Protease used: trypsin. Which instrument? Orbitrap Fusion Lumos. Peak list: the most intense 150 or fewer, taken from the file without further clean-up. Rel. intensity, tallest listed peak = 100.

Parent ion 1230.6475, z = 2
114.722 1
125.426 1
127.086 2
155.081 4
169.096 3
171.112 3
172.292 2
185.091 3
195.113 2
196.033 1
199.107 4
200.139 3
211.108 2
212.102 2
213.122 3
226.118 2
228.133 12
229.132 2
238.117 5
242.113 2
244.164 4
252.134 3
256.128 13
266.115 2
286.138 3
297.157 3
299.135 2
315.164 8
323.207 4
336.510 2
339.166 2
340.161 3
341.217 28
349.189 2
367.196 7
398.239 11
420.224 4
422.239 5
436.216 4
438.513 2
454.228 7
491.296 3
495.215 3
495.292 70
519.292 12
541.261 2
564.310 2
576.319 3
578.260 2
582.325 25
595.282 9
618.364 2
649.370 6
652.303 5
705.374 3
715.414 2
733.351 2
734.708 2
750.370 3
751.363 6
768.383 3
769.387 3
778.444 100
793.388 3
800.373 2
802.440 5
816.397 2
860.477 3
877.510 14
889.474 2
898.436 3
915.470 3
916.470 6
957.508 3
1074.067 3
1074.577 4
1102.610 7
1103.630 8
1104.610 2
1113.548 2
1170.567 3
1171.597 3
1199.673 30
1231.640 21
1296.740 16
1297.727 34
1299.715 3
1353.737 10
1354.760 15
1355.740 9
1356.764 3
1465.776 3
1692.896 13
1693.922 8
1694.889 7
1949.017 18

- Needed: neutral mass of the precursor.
  2459.280 Da, from (m/z − 1.00728) × 2.

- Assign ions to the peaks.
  {"244.164": "y2+", "341.217": "y3+", "398.239": "y4+", "495.292": "y5+", "582.325": "y6+", "778.444": "y8+", "877.510": "y9+", "1102.610": "y11+", "1199.673": "y12+", "1296.740": "y13+", "1353.737": "y14+", "1692.896": "y17+", "228.133": "b2+", "315.164": "b3+", "768.383": "b8+", "323.207": "y3-H2O+", "564.310": "y6-H2O+", "860.477": "y9-NH3+", "211.108": "b2-NH3+", "297.157": "b3-H2O+", "750.370": "b8-H2O+", "751.363": "b8-NH3+", "200.139": "a2+", "127.086": "internal-GP-CO", "155.081": "internal-GP", "169.096": "internal-PA", "171.112": "internal-PT-CO", "185.091": "internal-SP", "195.113": "internal-PP", "199.107": "internal-PT", "212.102": "internal-PN", "226.118": "internal-PQ", "238.117": "internal-PAS-H2O", "242.113": "internal-SPG", "252.134": "internal-GPP", "256.128": "internal-PAS", "286.138": "internal-SPT", "299.135": "internal-SPN", "339.166": "internal-SPGP", "340.161": "internal-PNQ", "367.196": "internal-PTPA", "420.224": "internal-PPPQ", "422.239": "internal-PPQV", "454.228": "internal-PTPAS", "519.292": "internal-PPPQV", "595.282": "internal-PASPNQ"}

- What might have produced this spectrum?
  * NLSPTPASPNQGPPPQVPVSPGPPK [0.99]

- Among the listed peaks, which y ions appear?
  y2, y3, y4, y5, y6, y8, y9, y11, y12, y13, y14 and y17.

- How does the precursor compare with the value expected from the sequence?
  The computed m/z is 1230.6477; the error is therefore -0.2 ppm.

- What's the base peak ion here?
  The peak at m/z 778.444 is y8+: the last 8 residues (PVSPGPPK), charge 1+.

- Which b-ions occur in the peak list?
  b2, b3 and b8.